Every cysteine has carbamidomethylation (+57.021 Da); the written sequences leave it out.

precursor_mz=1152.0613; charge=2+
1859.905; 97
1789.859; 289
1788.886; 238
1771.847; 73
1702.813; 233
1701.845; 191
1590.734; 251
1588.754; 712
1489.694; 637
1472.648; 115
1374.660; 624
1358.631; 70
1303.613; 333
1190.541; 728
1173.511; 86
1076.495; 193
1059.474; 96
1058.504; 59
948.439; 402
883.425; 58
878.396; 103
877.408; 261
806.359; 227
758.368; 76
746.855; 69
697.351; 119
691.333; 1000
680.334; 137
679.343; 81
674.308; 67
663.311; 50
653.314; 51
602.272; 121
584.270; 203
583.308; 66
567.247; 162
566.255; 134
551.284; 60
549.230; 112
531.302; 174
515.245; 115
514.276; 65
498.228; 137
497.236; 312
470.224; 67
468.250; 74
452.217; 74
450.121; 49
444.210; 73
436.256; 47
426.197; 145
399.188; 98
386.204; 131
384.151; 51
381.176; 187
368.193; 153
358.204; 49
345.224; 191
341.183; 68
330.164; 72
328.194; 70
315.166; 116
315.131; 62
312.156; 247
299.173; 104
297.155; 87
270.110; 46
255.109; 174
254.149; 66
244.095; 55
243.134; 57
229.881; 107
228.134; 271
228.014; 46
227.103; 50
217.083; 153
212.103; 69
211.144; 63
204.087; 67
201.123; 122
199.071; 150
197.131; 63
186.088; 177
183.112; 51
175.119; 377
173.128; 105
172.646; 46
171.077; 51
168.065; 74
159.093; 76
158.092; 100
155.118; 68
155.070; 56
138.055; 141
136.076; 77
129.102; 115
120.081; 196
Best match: ESLNASIVDAINQAADCWGIR, 0.99
Modifications: only the fixed ones
Molecular formula: C97H155N29O34S
Error: +3.0 ppm
Backbone bonds with an ion: 18 of 20
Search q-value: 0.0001
Source protein: Stomatin-like protein 2, mitochondrial (STOML2, Q9UJZ1)
Order not shown by the fragments: E1-S2, G19-I20
Peak annotations:
y1-NH3 158.09
Imm-W 159.09
internal SL-CO 173.13
y1 175.12
internal SL-H2O 183.11
internal NA 186.09
b2-H2O 199.07
internal SL 201.12
b2 217.08
internal LN 228.13
internal SLN-H2O 297.16
internal LNA 299.17
b3-H2O 312.16
internal SLN 315.17
y3-NH3 328.19
b3 330.16
y3 345.22
internal SLNA 386.20
b4-H2O 426.20
b4 444.21
b5-H2O 497.24
b5-NH3 498.23
y4-NH3 514.28
b5 515.25
y4 531.30
b6-H2O 584.27
b6 602.27
y5-NH3 674.31
y5 691.33
b7-H2O 697.35
y6 806.36
y7 877.41
y8 948.44
y9-H2O 1058.50
y9-NH3 1059.47
y9 1076.50
y10-NH3 1173.51
y10 1190.54
y11 1303.61
y12 1374.66
y13-NH3 1472.65
y13 1489.69
y14 1588.75
y15 1701.85
y16-NH3 1771.85
y16 1788.89
y17 1859.91

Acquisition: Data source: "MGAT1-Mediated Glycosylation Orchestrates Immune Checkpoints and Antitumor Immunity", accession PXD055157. The sample was obtained from Homo sapiens. The sample: strain: MDA-MB-468; material: cell lysate; extract: anti-Flag immunopurification, on-bead digest. Protein cleavage by trypsin. Acquisition details: instrument Q Exactive Plus, fragmentation HCD.